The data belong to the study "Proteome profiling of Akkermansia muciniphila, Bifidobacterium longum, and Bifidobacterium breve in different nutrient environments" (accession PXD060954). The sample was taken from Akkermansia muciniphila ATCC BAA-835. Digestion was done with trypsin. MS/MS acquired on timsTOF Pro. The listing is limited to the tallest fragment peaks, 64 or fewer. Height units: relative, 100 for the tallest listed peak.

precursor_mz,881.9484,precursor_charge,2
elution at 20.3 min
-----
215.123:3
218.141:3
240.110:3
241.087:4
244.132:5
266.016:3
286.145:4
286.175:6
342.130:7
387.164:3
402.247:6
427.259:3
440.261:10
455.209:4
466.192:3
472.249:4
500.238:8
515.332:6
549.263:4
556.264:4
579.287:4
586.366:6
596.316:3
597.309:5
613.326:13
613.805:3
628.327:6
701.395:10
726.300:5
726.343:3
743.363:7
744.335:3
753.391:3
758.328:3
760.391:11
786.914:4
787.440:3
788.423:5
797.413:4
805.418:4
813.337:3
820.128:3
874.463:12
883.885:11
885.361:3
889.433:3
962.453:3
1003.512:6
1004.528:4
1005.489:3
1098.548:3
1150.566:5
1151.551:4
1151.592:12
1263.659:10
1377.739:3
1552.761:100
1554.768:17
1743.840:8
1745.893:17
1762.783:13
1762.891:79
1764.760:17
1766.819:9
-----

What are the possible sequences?
GNSQLIFESSNALGLGR
ID confidence: 0.90
Competing matches: none found

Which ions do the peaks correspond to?
| m/z | ion |
|---|---|
| 241.09 | b3-H2O |
| 387.16 | b4 |
| 402.25 | y4 |
| 472.25 | a5 |
| 500.24 | b5 |
| 515.33 | y5 |
| 586.37 | y6 |
| 596.32 | b6-NH3 |
| 613.33 | b6 |
| 743.36 | b7-NH3 |
| 760.39 | b7 |
| 787.44 | y8 |
| 874.46 | y9 |
| 889.43 | b8 |
| 1003.51 | y10 |
| 1150.57 | y11 |
| 1263.66 | y12 |
| 1762.89 | prec |

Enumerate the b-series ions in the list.
b4, b5, b6, b7 and b8.

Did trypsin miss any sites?
No, none.

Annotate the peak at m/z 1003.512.
The ion y10 accounts for m/z 1003.512: the last 10 residues (ESSNALGLGR), charge 1+.

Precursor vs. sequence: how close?
The expected m/z is 881.9578, making the error -10.6 ppm.